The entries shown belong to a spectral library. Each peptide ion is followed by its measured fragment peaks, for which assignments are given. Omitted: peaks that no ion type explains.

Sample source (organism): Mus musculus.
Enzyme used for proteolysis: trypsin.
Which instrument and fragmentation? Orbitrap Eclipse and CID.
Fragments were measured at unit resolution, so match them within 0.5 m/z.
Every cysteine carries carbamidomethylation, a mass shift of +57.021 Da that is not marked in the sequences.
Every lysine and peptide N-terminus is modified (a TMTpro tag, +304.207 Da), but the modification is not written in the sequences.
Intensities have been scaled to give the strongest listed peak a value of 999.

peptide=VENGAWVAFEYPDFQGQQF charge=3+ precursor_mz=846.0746
	(704.6, 999) b10(2+)
	(966.5, 941) y8
	(566.7, 805) b8(2+)
	(786.3, 633) b11(2+)
	(640.2, 581) b9(2+)
	(1129.7, 408) y9
	(967.6, 378) y8 iso1
	(1060.6, 263) b7
	(1131.7, 244) b8
	(775.5, 207) b5
	(1130.6, 195) y9 iso1
	(961.6, 188) b6
	(1061.6, 159) b7 iso1
	(1132.8, 125) b8 iso1
	(1258.7, 122) y10
	(1570.9, 120) b11
	(1407.8, 119) b10
	(776.5, 109) b5 iso1
	(754.5, 100) y6
	(1122.4, 95) b17(2+)
	(1405.7, 95) y11
	(962.5, 91) b6 iso1
	(965.5, 90) b14(2+)
	(949.6, 89) y8-NH3
	(948.6, 82) y8-H2O
	(1571.9, 82) b11 iso1
	(892.3, 77) b13(2+)
	(1408.9, 77) b10 iso1
	(607.4, 59) y5
	(1113.3, 59) b17-H2O(2+)
	(1406.7, 58) y11 iso1
	(294.3, 54) y2
	(1278.8, 48) b9
Confidence: 99%